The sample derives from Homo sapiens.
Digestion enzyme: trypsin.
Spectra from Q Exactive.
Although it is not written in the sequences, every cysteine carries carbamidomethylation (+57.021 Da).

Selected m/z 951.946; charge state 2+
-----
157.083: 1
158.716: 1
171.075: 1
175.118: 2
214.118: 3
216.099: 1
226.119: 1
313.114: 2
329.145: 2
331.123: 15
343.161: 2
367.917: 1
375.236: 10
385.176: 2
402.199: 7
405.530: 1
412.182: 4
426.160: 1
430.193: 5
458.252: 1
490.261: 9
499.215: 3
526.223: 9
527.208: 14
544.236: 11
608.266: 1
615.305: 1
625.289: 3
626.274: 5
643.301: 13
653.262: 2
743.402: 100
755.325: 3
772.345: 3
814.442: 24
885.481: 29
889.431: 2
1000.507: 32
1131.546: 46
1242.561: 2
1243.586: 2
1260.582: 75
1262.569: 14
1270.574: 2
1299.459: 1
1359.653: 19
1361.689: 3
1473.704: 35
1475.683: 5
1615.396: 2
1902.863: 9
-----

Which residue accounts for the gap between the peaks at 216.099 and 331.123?
Difference 115.024, in line with aspartate (D) (residue mass 115.027).

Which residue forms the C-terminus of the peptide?
R = arginine.

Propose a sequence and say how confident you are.
TGGDVNVEMDAAPGVDLSR 99%

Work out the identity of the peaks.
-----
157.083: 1 [unknown]
158.716: 1 [unknown]
171.075: 1 [unknown]
175.118: 2 [y1]
214.118: 3 [int VN]
216.099: 1 [b3]
226.119: 1 [int APG]
313.114: 2 [b4-H2O]
329.145: 2 [int DVN]
331.123: 15 [b4]
343.161: 2 [int NVE]
367.917: 1 [unknown]
375.236: 10 [y3]
385.176: 2 [unknown]
402.199: 7 [a5]
405.530: 1 [unknown]
412.182: 4 [b5-H2O]
426.160: 1 [unknown]
430.193: 5 [b5]
458.252: 1 [unknown]
490.261: 9 [y4]
499.215: 3 [unknown]
526.223: 9 [b6-H2O]
527.208: 14 [b6-NH3]
544.236: 11 [b6]
608.266: 1 [unknown]
615.305: 1 [a7]
625.289: 3 [b7-H2O]
626.274: 5 [b7-NH3]
643.301: 13 [b7]
653.262: 2 [unknown]
743.402: 100 [y7]
755.325: 3 [b8-NH3]
772.345: 3 [b8]
814.442: 24 [y8]
885.481: 29 [y9]
889.431: 2 [unknown]
1000.507: 32 [y10]
1131.546: 46 [y11]
1242.561: 2 [y12-H2O]
1243.586: 2 [unknown]
1260.582: 75 [y12]
1262.569: 14 [unknown]
1270.574: 2 [unknown]
1299.459: 1 [unknown]
1359.653: 19 [y13]
1361.689: 3 [unknown]
1473.704: 35 [y14]
1475.683: 5 [unknown]
1615.396: 2 [unknown]
1902.863: 9 [unknown]
-----

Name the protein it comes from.
Keratin, type I cytoskeletal 16 (KRT16, P08779), residues 266 to 284.